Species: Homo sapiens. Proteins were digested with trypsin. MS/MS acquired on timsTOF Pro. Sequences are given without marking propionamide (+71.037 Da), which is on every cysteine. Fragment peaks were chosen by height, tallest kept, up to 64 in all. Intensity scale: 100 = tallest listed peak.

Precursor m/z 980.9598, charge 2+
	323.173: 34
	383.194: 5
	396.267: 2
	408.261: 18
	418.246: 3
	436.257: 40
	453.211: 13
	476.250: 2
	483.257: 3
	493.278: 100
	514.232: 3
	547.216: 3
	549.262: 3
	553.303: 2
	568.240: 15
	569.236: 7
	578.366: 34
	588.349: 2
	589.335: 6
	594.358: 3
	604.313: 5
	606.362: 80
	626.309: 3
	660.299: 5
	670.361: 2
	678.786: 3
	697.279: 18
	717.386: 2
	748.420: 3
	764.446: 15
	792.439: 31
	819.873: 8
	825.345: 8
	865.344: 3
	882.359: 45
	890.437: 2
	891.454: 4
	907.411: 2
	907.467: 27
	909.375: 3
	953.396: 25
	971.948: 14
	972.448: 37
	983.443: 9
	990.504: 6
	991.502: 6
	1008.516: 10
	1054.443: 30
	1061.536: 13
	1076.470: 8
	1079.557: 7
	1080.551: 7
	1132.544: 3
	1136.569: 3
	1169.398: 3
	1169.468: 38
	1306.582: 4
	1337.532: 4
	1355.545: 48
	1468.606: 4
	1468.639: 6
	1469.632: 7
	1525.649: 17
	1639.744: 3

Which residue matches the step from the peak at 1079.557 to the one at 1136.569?
Spacing 57.012 -> glycine (G), residue mass 57.021.

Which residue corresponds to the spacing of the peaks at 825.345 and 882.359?
With a residue mass of 57.021, glycine (G) matches the gap of 57.014.

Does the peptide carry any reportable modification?
The answer is no.

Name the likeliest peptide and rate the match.
PYTLGLFDTAGQEDYDR
Probability correct: 99%

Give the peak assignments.
453.211 y3
568.240 y4
697.279 y5
792.439 b7
825.345 y6
865.344 y7-NH3
882.359 y7
907.467 b8
953.396 y8
971.948 p-H2O++
972.448 p-NH3++
990.504 b9-H2O
991.502 b9-H2O isotope
1008.516 b9
1054.443 y9
1061.536 b10-H2O
1079.557 b10
1080.551 b10 isotope
1136.569 b11
1169.468 y10
1468.639 y13-H2O
1469.632 y13-NH3

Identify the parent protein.
Cell division control protein 42 homolog (CDC42, P60953), residues 50 to 66.

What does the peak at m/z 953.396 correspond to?
mz=953.396; ion=y8; description=the last 8 residues (AGQEDYDR), charge 1+

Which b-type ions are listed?
b7, b8, b9, b10 and b11.

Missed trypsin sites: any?
It has none.